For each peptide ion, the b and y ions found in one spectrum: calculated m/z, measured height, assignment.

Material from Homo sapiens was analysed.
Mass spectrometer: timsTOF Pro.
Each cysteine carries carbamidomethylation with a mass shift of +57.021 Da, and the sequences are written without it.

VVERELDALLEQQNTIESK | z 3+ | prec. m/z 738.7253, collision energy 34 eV
363.187 ... 0.38 (y3+), 456.743 ... 1.00 (b8++), 513.285 ... 0.56 (b9++), 569.827 ... 0.60 (b10++), 577.319 ... 0.47 (y5+),
691.362 ... 0.24 (y6+), 726.414 ... 0.49 (b6+), 819.421 ... 0.62 (y7+), 819.428 ... 0.57 (b14++), 841.441 ... 0.55 (b7+),
869.952 ... 0.95 (b15++), 912.479 ... 0.32 (b8+), 947.479 ... 0.36 (y8+), 1025.563 ... 0.34 (b9+), 1076.522 ... 0.14 (y9+),
1138.647 ... 0.38 (b10+), 1189.606 ... 0.15 (y10+), 1267.689 ... 0.39 (b11+)

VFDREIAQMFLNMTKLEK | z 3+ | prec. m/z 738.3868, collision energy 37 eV
389.239 ... 0.63 (y3+), 480.251 ... 0.33 (b8++), 488.778 ... 0.60 (y8++), 517.334 ... 0.47 (y4+), 545.771 ... 0.47 (b9++),
562.313 ... 0.68 (y9++), 618.382 ... 0.13 (y5+), 619.305 ... 0.47 (b10++), 627.833 ... 0.78 (y10++), 647.315 ... 0.28 (b5+),
749.423 ... 0.31 (y6+), 760.399 ... 0.39 (b6+), 831.436 ... 1.00 (b7+), 863.466 ... 0.61 (y7+), 959.495 ... 0.48 (b8+),
976.550 ... 0.39 (y8+), 984.008 ... 0.49 (y16++), 1057.542 ... 0.40 (y17++), 1090.535 ... 0.66 (b9+), 1123.618 ... 0.32 (y9+),
1237.603 ... 0.24 (b10+), 1254.658 ... 0.33 (y10+)

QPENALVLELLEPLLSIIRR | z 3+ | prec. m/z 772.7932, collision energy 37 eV
726.451 ... 0.49 (y12++), 757.504 ... 0.33 (y6+), 782.993 ... 0.76 (y13++), 889.069 ... 0.49 (y15++), 981.609 ... 0.77 (y17++),
994.520 ... 0.45 (b9+), 1046.130 ... 1.00 (y18++), 1094.657 ... 0.42 (y19++)

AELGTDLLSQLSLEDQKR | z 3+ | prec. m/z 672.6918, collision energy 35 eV
338.175 ... 1.00 (y5++), 431.272 ... 0.40 (y3+), 546.299 ... 0.18 (y4+), 602.320 ... 0.54 (y10++), 658.862 ... 0.98 (y11++),
675.342 ... 0.51 (y5+), 715.404 ... 0.84 (y12++), 772.918 ... 0.78 (y13++), 788.426 ... 0.37 (y6+), 823.441 ... 0.55 (y14++),
851.952 ... 0.60 (y15++), 875.458 ... 0.55 (y7+), 900.467 ... 0.14 (b9+), 908.494 ... 0.09 (y16++), 973.015 ... 0.38 (y17++),
988.542 ... 0.48 (y8+), 1116.601 ... 0.30 (y9+), 1203.633 ... 0.51 (y10+), 1228.642 ... 0.26 (b12+), 1316.717 ... 0.20 (y11+)

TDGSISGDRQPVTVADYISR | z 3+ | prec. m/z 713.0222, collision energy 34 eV
175.119 ... 0.09 (y1+), 509.233 ... 1.00 (b10++), 538.298 ... 0.95 (y4+), 607.294 ... 0.91 (b12++), 653.325 ... 0.87 (y5+),
707.352 ... 0.94 (b14++), 724.362 ... 0.79 (y6+), 788.908 ... 0.73 (y14++), 823.431 ... 0.87 (y7+), 832.424 ... 0.52 (y15++),
888.966 ... 0.86 (y16++), 924.479 ... 0.62 (y8+), 960.992 ... 0.81 (y18++), 1017.460 ... 0.29 (b10+), 1018.506 ... 0.81 (y19++),
1120.600 ... 0.09 (y10+)

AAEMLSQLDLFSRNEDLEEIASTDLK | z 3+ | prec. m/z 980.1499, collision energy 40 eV
260.197 ... 0.98 (y2+), 272.124 ... 0.85 (b3+), 403.165 ... 0.80 (b4+), 516.249 ... 0.64 (b5+), 563.304 ... 0.51 (y5+),
634.341 ... 0.85 (y6+), 747.425 ... 0.47 (y7+), 788.893 ... 0.96 (b14++), 844.423 ... 0.77 (b8+), 860.423 ... 0.94 (y15++),
876.467 ... 0.35 (y8+), 967.470 ... 0.75 (b17++), 1048.013 ... 0.21 (y18++), 1104.555 ... 1.00 (y19++), 1168.584 ... 0.77 (y20++),
1212.100 ... 0.55 (y21++), 1233.621 ... 0.60 (y11+)

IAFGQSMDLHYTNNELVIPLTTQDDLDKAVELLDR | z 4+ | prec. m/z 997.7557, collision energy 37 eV
332.197 ... 0.71 (b3+), 403.230 ... 0.70 (y3+), 516.314 ... 0.87 (y4+), 517.277 ... 0.94 (b5+), 550.763 ... 0.94 (b10++),
682.819 ... 0.59 (b12++), 739.840 ... 0.72 (b13++), 765.394 ... 0.51 (y13++), 796.862 ... 0.54 (b14++), 861.383 ... 0.64 (b15++),
866.442 ... 0.51 (y15++), 917.925 ... 0.46 (b16++), 967.459 ... 1.00 (b17++), 971.510 ... 0.72 (y17++), 1024.001 ... 0.87 (b18++),
1028.052 ... 0.56 (y18++), 1077.586 ... 0.78 (y19++), 1134.128 ... 0.52 (y20++)

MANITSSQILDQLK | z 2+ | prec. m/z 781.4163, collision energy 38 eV
203.085 ... 0.41 (b2+), 317.128 ... 0.94 (b3+), 388.255 ... 0.66 (y3+), 430.212 ... 0.56 (b4+), 503.282 ... 1.00 (y4+),
531.260 ... 0.65 (b5+), 616.366 ... 0.37 (y5+), 618.292 ... 0.49 (b6+), 705.324 ... 0.27 (b7+), 729.451 ... 0.43 (y6+),
833.382 ... 0.24 (b8+), 857.509 ... 0.60 (y7+), 944.541 ... 0.55 (y8+), 946.466 ... 0.34 (b9+), 1031.573 ... 0.99 (y9+),
1132.621 ... 0.66 (y10+), 1245.705 ... 0.25 (y11+), 1302.636 ... 0.07 (b12+), 1359.748 ... 0.34 (y12+)

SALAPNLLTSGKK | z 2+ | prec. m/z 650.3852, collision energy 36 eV
272.160 ... 0.13 (b3+), 520.309 ... 0.47 (y5+), 633.393 ... 0.52 (y6+), 746.477 ... 0.27 (y7+), 860.520 ... 0.56 (y8+),
957.573 ... 1.00 (y9+), 1028.610 ... 0.11 (y10+), 1141.694 ... 0.32 (y11+)

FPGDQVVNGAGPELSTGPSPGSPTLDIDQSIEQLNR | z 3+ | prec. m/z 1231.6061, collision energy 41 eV
289.162 ... 0.77 (y2+), 402.246 ... 0.30 (y3+), 530.305 ... 0.50 (y4+), 545.235 ... 0.45 (b5+), 644.304 ... 0.50 (b6+),
659.347 ... 0.63 (y5+), 743.372 ... 0.74 (b7+), 772.431 ... 0.38 (y6+), 821.426 ... 1.00 (y14++), 859.463 ... 0.51 (y7+),
941.979 ... 0.53 (y17++), 985.495 ... 0.06 (y18++), 1062.532 ... 0.73 (y20++), 1102.549 ... 0.38 (y9+), 1113.056 ... 1.00 (y21++),
1156.572 ... 0.55 (y22++), 1277.635 ... 0.45 (y24++), 1354.672 ... 0.79 (y26++), 1418.702 ... 0.57 (y28++)